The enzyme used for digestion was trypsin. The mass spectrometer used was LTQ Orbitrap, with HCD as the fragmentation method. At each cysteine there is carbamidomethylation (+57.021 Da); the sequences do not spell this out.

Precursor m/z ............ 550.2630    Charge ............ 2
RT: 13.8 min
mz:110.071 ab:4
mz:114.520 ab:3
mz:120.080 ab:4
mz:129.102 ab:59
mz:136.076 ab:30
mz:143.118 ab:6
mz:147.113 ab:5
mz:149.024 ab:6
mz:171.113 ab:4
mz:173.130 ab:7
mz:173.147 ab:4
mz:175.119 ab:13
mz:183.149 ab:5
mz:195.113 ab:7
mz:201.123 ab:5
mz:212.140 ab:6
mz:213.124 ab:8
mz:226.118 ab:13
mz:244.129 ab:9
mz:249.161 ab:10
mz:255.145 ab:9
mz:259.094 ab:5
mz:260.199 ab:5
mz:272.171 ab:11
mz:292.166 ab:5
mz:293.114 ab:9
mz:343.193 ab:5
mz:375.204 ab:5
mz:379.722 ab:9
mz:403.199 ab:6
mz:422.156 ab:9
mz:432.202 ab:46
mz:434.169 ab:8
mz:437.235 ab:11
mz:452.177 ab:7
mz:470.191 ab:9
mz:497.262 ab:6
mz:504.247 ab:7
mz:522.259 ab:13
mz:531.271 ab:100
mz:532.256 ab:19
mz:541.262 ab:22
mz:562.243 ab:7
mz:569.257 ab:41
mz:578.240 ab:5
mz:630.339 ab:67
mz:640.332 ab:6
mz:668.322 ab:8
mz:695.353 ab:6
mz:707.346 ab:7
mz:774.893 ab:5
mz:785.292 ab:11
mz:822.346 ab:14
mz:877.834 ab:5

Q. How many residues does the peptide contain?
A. The peptide has 9 residues.

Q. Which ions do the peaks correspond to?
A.
- 175.119: y1
- 272.171: y2
- 432.202: y3
- 531.271: y4
- 630.339: y5
- 379.722: y6^2
- 437.235: y7^2
- 470.191: b4
- 569.257: b5
- 668.322: b6
- 255.145: y2-NH3
- 452.177: b4-H2O
- 640.332: a6
- 541.262: prec-H2O^2
- 244.129: int DK

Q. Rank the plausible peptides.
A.
1) [Gln->pyro-Glu]-QDDKVVCPR (near certain, 99%)

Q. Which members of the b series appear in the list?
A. b4, b5 and b6.

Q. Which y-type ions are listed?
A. y1, y2, y3, y4, y5, y6 and y7.